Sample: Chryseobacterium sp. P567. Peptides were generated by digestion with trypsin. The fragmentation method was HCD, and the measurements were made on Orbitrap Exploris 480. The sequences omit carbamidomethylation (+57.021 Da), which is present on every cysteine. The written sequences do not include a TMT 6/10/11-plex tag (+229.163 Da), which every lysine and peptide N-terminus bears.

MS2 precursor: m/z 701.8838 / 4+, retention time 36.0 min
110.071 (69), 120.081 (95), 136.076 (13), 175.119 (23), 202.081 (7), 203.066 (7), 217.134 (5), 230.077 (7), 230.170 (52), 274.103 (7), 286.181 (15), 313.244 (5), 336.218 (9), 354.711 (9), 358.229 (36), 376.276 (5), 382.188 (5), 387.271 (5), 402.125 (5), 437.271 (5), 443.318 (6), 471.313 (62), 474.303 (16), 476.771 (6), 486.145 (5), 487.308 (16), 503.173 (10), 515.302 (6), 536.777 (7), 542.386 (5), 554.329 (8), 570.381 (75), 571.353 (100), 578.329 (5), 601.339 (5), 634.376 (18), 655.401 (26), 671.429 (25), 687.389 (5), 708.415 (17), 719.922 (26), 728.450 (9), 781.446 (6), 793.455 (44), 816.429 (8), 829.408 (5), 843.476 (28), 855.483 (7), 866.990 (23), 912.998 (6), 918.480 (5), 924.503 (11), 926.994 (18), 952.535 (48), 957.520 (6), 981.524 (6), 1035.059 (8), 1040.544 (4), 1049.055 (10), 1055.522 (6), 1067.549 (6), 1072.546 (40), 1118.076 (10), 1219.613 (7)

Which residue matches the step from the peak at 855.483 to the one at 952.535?
A difference of 97.052 is observed; it matches proline (P), residue mass 97.053.

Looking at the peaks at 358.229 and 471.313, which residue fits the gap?
The residue matching the gap of 113.084 is leucine or isoleucine (L/I), residue mass 113.084.

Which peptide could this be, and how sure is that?
QLVTGDNDFFEKPFHPSIVR
Conf.: confident
Other possibilities: n/a

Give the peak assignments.
175.119 is y1, 387.271 is y3, 474.303 is y4, 571.353 is y5, 286.181 is y5^2, 708.415 is y6, 354.711 is y6^2, 855.483 is y7, 952.535 is y8, 476.771 is y8^2, 655.401 is y9^2, 437.271 is y9^3, 719.922 is y10^2, 793.455 is y11^2, 866.990 is y12^2, 578.329 is y12^3, 924.503 is y13^2, 981.524 is y14^2, 1067.549 is y16^2, 1118.076 is y17^2, 816.429 is y19^3, 358.229 is b1, 471.313 is b2, 570.381 is b3, 671.429 is b4, 728.450 is b5, 843.476 is b6, 957.520 is b7, 1072.546 is b8, 1219.613 is b9, 926.994 is b12^2, 1049.055 is b14^2, 554.329 is y5-NH3, 1055.522 is b8-NH3, 918.480 is b12-NH3^2, 1040.544 is b14-NH3^2, 443.318 is a2, 542.386 is a3, 202.081 is int. DN-CO, 230.077 is int. DN, 274.103 is int. TGD, 382.188 is int. PFH, 402.125 is int. GDND, 487.308 is int. EK, 634.376 is int. FEK, 781.446 is int. FFEK, 110.071 is imm(H), 120.081 is imm(F), 230.170 is tag ion

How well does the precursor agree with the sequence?
The expected m/z is 701.8839, making the error -0.1 ppm.

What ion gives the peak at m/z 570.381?
That peak, m/z 570.381, is b3: the first 3 residues (QLV), charge 1+.

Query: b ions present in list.
b1, b2, b3, b4, b5, b6, b7, b8, b9, b12 and b14.